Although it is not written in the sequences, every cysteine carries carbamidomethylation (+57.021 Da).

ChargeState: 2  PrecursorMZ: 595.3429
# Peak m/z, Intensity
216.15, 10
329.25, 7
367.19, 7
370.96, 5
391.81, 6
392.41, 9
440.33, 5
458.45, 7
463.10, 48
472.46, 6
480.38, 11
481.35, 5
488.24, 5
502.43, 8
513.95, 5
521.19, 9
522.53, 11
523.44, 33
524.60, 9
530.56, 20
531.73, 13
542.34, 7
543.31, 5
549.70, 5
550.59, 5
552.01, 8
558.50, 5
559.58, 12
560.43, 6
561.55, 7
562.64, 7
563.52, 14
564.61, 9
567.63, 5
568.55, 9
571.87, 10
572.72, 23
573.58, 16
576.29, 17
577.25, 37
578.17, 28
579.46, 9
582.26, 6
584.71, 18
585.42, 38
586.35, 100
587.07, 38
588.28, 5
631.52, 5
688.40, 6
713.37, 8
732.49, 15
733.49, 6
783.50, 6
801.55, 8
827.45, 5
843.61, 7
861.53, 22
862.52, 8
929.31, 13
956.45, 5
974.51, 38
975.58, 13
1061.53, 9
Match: SKIETELKNK - 99%
Modifications: none; Monoisotopic mass: 1188.6714 Da; Precursor mass error: -0.1 ppm; Organism: Mus musculus; Observed mass: 1188.671 Da
Assignments: 216.15 [b_2] | 329.25 [b_3] | 440.33 [b_4-H2O] | 458.45 [b_4] | 502.43 [y_4] | 522.53 [b_9++] | 542.34 [b_5-NH3] | 552.01 [y_9++] | 559.58 [b_5] | 560.43 [b_5 M+1] | 586.35 [p-H2O++] | 631.52 [y_5] | 688.40 [b_6] | 732.49 [y_6] | 733.49 [y_6 M+1] | 783.50 [b_7-H2O] | 801.55 [b_7] | 843.61 [y_7-H2O] | 861.53 [y_7] | 862.52 [y_7 M+1] | 956.45 [y_8-H2O] | 974.51 [y_8] | 975.58 [y_8 M+1]

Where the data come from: The sample material stems from Mus musculus. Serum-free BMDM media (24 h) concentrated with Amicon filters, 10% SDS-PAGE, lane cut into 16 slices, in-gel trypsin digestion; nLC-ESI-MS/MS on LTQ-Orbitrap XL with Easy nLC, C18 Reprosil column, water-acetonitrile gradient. Sample conditions: run type: fraction series; material: bone marrow-derived macrophage conditioned medium; medium: serum-free medium; time: 24 hours culture; extract: SDS-PAGE gel slices, in-gel trypsin digest. The enzyme used for digestion was trypsin. MS2 resolution: low (0.5 m/z tolerance).